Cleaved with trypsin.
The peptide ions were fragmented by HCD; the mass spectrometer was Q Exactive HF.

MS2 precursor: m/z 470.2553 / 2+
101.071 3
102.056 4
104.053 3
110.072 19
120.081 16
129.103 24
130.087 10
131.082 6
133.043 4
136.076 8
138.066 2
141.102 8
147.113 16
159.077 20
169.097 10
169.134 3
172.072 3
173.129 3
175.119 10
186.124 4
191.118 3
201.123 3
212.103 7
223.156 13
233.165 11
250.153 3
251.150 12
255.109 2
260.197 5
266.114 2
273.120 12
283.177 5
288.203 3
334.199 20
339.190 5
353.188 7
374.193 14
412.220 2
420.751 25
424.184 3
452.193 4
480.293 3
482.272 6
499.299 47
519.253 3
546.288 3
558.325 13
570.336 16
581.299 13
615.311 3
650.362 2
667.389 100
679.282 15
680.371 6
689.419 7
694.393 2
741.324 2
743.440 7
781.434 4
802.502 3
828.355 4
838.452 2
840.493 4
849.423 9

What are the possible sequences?
TGNPAPNIR (99%)

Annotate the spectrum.
175.119 -> y1; 288.203 -> y2; 499.299 -> y4; 250.153 -> y4++; 570.336 -> y5; 667.389 -> y6; 334.199 -> y6++; 781.434 -> y7; 838.452 -> y8; 159.077 -> b2; 273.120 -> b3; 482.272 -> y4-NH3; 650.362 -> y6-NH3; 255.109 -> b3-H2O; 424.184 -> b5-NH3; 131.082 -> a2; 141.102 -> internal PA-CO; 169.097 -> internal PA; 172.072 -> internal GN; 212.103 -> internal NP

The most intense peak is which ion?
m/z 667.389, ion y6, the last 6 residues (PAPNIR), charge 1+.